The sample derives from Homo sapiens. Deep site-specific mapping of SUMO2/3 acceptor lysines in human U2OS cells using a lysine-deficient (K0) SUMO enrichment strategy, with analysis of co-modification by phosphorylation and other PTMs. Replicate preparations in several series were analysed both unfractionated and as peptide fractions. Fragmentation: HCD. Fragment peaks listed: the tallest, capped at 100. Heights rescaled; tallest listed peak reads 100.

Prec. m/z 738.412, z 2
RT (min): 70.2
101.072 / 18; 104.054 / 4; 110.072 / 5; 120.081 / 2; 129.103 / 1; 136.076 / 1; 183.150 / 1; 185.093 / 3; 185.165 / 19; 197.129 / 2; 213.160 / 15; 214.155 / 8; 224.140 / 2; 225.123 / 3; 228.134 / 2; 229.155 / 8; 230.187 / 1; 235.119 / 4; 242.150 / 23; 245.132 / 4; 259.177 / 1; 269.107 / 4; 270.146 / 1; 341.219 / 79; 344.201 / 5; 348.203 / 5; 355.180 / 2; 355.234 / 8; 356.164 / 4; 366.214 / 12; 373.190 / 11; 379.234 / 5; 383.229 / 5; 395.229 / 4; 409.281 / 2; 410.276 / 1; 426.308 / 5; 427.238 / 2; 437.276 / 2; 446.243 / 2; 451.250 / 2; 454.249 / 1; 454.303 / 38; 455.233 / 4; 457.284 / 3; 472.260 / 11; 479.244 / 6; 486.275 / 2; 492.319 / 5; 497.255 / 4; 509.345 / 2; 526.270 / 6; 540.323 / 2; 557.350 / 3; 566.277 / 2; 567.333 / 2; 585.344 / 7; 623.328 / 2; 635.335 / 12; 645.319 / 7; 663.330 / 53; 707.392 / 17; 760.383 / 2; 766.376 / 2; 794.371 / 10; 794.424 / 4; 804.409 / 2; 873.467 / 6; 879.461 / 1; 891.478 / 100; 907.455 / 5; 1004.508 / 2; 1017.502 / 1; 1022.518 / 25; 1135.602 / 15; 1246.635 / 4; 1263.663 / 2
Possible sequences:
- VIQLMPSPIMHPL, confident, 99%
Modifications: none
Chemical formula: C68H114N16O16S2
Monoisotopic mass: 1474.8040 Da
Matched intensity: 82%
Backbone bonds with an ion: 9 of 12
Protein match: Transcription factor ETV6 (ETV6, P41212)
Protein positions: 265-277
Residues whose order the peaks leave open: V1-I2, P8-I9, P12-L13
Fragment assignments: {"101.072": "immonium Q", "104.054": "immonium M", "110.072": "immonium H", "185.093": "PS internal", "185.165": "a2", "213.160": "b2", "214.155": "IQ-CO internal", "229.155": "y2", "235.119": "HP internal", "242.150": "IQ internal", "245.132": "LM internal", "269.107": "MH internal", "341.219": "b3", "348.203": "y3-H2O", "355.234": "IQL internal", "366.214": "y3", "373.190": "QLM internal", "395.229": "PSPI internal", "426.308": "a4", "437.276": "b4-NH3", "446.243": "y8++", "454.303": "b4", "479.244": "y4-H2O", "486.275": "IQLM internal", "497.255": "y4", "526.270": "PSPIM internal", "557.350": "a5", "567.333": "b5-H2O", "585.344": "b5", "623.328": "y11-H2O++", "663.330": "PSPIMH internal", "707.392": "y6", "794.424": "y7", "873.467": "y8-H2O", "891.478": "y8", "1004.508": "y9-H2O", "1022.518": "y9", "1135.602": "y10", "1246.635": "y11-NH3", "1263.663": "y11"}